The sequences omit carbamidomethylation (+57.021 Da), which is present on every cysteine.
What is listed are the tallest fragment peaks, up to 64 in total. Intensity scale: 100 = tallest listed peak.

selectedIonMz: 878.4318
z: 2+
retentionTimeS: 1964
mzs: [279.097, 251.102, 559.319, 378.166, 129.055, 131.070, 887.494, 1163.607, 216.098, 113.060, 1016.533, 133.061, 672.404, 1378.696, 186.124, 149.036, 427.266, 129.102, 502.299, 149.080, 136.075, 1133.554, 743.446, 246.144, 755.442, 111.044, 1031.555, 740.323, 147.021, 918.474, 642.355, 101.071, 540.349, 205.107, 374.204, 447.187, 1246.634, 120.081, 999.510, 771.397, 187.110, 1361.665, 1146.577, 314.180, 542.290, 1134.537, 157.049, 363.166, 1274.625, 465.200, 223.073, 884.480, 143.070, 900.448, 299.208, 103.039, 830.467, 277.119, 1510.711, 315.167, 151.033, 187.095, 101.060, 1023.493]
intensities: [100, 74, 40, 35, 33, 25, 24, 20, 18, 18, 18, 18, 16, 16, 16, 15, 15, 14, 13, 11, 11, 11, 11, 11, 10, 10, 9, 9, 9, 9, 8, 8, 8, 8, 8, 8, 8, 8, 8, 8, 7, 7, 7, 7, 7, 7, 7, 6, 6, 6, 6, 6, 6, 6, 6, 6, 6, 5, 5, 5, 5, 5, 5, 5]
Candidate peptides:
1) DYVSQFEGSALGKQLN (0.99)
Molecular formula: C77H118N20O27
Mass error: +0.9 ppm
Bond coverage: 14 of 15
Source protein: Apolipoprotein A-I (APOA1, P02647)
Location: 52-67
Species: Homo sapiens
Order not shown by the fragments: D1-Y2
Annotation:
133.061 → y1
246.144 → y2
374.204 → y3
502.299 → y4
559.319 → y5
672.404 → y6
743.446 → y7
830.467 → y8
887.494 → y9
1016.533 → y10
1163.607 → y11
1378.696 → y13
279.097 → b2
378.166 → b3
465.200 → b4
740.323 → b6
1510.711 → b14
542.290 → y5-NH3
999.510 → y10-NH3
1146.577 → y11-NH3
1274.625 → y12-NH3
1361.665 → y13-NH3
447.187 → b4-H2O
251.102 → a2
186.124 → internal-GK
216.098 → internal-SQ
277.119 → internal-FE
299.208 → internal-LGK
314.180 → internal-GKQ
315.167 → internal-VSQ
363.166 → internal-SQF
427.266 → internal-LGKQ
101.071 → immonium Q
120.081 → immonium F
136.075 → immonium Y

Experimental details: The sample was taken from Homo sapiens. Experimental condition: material: high density lipoprotein (HDL) particles; clinical group: chronic heart failure, NYHA class IIIb; fraction: SCX salt step 10 mM; method: 2D SCX/RP LC-MS/MS, Q Exactive. Method used for fragmentation: HCD.